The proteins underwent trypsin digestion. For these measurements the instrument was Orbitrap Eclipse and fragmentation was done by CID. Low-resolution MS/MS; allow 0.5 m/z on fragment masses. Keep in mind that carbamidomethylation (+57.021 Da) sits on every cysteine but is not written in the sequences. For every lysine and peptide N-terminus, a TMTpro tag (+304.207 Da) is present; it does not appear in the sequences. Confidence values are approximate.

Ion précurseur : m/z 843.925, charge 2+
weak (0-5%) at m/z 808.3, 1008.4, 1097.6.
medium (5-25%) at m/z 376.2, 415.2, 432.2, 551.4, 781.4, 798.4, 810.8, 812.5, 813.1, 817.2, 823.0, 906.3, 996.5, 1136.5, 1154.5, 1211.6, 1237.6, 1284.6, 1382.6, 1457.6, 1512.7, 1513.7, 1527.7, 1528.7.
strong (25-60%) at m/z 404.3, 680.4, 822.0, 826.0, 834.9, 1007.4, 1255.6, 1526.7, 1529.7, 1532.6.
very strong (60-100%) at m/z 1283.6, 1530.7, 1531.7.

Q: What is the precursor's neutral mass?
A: The value is 1685.835 Da, the product of (m/z − 1.00728) and 2.

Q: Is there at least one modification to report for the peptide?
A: No, there is none to report.

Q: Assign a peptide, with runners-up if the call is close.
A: VFETGGTTGTPCR [firm]

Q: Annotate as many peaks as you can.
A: 376.2 (a1), 404.3 (b1), 415.2 (y3-17), 432.2 (y3), 551.4 (b2), 680.4 (b3), 781.4 (b4), 834.9 (precursor-18^2), 906.3 (y9), 996.5 (b7), 1007.4 (y10), 1008.4 (y10 M+1), 1097.6 (b8), 1136.5 (y11), 1154.5 (b9), 1237.6 (b10-18), 1255.6 (b10), 1283.6 (y12), 1284.6 (y12 M+1), 1512.7 (b12)